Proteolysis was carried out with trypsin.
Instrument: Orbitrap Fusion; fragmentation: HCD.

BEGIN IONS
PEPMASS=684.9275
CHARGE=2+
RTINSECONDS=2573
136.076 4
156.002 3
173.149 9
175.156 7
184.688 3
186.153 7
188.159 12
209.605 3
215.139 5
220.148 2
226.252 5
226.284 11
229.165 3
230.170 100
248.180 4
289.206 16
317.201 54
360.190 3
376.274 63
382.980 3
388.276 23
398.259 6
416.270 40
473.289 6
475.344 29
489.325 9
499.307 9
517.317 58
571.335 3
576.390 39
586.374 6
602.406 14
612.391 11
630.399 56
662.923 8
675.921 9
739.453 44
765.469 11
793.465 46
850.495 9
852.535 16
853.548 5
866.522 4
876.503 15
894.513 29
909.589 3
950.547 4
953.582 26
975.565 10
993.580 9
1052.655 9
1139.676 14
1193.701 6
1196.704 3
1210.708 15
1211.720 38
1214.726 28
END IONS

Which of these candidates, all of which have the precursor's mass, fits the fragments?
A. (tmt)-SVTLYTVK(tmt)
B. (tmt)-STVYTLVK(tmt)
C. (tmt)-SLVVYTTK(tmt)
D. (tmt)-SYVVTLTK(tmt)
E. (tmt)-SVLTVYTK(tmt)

A, sequence (tmt)-SVTLYTVK(tmt). For the b and y ions, the match counts are 14 for A, 8 for B, 4 for C, 4 for D and 8 for E.

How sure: 99%
Peak assignments: Imm-Y = 136.076, int TL = 215.139, intact tag = 230.170, a1+ = 289.206, b1+ = 317.201, y1+ = 376.274, a2+ = 388.276, b2-H2O+ = 398.259, b2+ = 416.270, y2+ = 475.344, a3+ = 489.325, b3-H2O+ = 499.307, b3+ = 517.317, y3+ = 576.390, a4+ = 602.406, b4-H2O+ = 612.391, b4+ = 630.399, prec-H2O++ = 675.921, y4+ = 739.453, a5+ = 765.469, b5+ = 793.465, y5+ = 852.535, a6+ = 866.522, b6-H2O+ = 876.503, b6+ = 894.513, y6+ = 953.582, b7-H2O+ = 975.565, b7+ = 993.580, y7+ = 1052.655